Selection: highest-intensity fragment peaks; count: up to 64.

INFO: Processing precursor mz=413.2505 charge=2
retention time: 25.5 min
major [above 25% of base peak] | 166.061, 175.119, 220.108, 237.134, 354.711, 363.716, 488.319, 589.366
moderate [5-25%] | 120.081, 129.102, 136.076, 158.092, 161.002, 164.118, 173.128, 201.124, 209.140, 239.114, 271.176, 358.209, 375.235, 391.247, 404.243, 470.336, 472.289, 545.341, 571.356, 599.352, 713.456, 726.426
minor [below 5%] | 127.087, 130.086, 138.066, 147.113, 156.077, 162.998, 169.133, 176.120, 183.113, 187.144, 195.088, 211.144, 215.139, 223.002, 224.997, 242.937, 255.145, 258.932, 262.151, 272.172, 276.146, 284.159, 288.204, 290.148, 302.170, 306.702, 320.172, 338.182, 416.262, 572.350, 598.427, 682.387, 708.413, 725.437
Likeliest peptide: VHTLSLR
Reliability: 0.99
Modified residues: none | Molecular formula: C36H64N12O10 | Mass error: -0.5 ppm | Share of listed intensity explained: 65% | Backbone bonds with an ion: 6 of 6 | Source protein: Protein transport protein Sec24C (PTSG_12763, F2UK84) | Stretches of unproven order: none
Ions assigned: 158.092 (y1-17), 173.128 (LS-28 internal), 175.119 (y1), 176.120 (y1 M+1), 183.113 (LS-18 internal), 187.144 (TL-28 internal), 201.124 (LS internal), 209.140 (a2), 215.139 (TL internal), 237.134 (b2), 239.114 (HT internal), 271.176 (y2-17), 284.159 (TLS-18 internal), 288.204 (y2), 302.170 (TLS internal), 320.172 (b3-18), 338.182 (b3), 354.711 (y6-18^2), 358.209 (y3-17), 363.716 (y6^2), 375.235 (y3), 404.243 (precursor-18^2), 488.319 (y4), 571.356 (y5-18), 589.366 (y5), 708.413 (y6-18), 726.426 (y6)

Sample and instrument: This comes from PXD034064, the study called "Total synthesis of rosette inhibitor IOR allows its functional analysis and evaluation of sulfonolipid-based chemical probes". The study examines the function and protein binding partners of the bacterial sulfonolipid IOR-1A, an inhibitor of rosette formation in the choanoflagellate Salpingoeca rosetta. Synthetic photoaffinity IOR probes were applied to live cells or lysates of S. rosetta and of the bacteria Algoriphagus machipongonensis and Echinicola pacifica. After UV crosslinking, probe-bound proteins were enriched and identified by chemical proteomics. Digestion protease: trypsin.